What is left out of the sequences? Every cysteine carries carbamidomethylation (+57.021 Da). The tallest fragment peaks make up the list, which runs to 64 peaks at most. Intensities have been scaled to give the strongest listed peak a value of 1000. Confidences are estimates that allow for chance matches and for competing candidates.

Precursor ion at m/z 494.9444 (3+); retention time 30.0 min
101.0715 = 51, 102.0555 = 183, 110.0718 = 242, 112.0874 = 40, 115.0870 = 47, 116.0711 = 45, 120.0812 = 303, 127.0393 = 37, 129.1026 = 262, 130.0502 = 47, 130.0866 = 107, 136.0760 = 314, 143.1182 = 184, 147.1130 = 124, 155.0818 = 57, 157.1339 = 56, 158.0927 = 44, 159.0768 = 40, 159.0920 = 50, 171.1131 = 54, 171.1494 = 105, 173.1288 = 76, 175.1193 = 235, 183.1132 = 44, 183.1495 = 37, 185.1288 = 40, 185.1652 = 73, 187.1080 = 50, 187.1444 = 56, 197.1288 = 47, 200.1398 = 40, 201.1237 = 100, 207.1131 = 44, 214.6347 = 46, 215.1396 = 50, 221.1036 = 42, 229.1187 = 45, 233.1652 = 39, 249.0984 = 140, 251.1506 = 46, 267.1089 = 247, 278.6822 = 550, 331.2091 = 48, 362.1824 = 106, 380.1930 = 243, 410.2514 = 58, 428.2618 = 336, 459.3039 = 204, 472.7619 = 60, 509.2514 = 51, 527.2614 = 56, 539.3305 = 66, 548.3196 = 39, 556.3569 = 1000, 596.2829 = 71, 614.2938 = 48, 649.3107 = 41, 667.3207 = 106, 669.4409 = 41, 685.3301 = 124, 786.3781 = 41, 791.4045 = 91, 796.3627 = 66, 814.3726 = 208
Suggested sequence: EHIFSAEIPGVRK [high]
Calculated mass: 1481.7991 Da; Share of listed intensity explained: 64%; Cleavages seen: 9 of 12; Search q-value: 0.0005; Measured neutral mass: 1481.811 Da; Order not shown by the fragments: E1-H2, G10-R12
Fragment matches: 556.3569 (y5+), 278.6822 (y5++), 120.0812 (immonium F), 129.1026 (y1-H2O+), 267.1089 (b2+), 380.1930 (b3+), 110.0718 (immonium H), 814.3726 (b7+), 459.3039 (y4+), 102.0555 (a1+), 249.0984 (b2-H2O+), 685.3301 (b6+), 147.1130 (y1+), 130.0866 (y1-NH3+), 667.3207 (b6-H2O+), 362.1824 (b3-H2O+), 596.2829 (b5-H2O+), 796.3627 (b7-H2O+), 539.3305 (y5-NH3+), 410.2514 (int(PGVR)), 155.0818 (int(PG)), 527.2614 (b4+), 509.2514 (b4-H2O+), 614.2938 (b5+), 251.1506 (int(HI)), 669.4409 (y6+), 786.3781 (a7+), 112.0874 (immonium R-NH3), 159.0768 (int(SA))

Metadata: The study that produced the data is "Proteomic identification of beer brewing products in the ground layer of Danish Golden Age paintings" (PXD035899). Sample conditions: material: painting ground layer (canvas). Proteins were cut into peptides with trypsin. Fragment spectra were generated by HCD and measured on Q Exactive HF.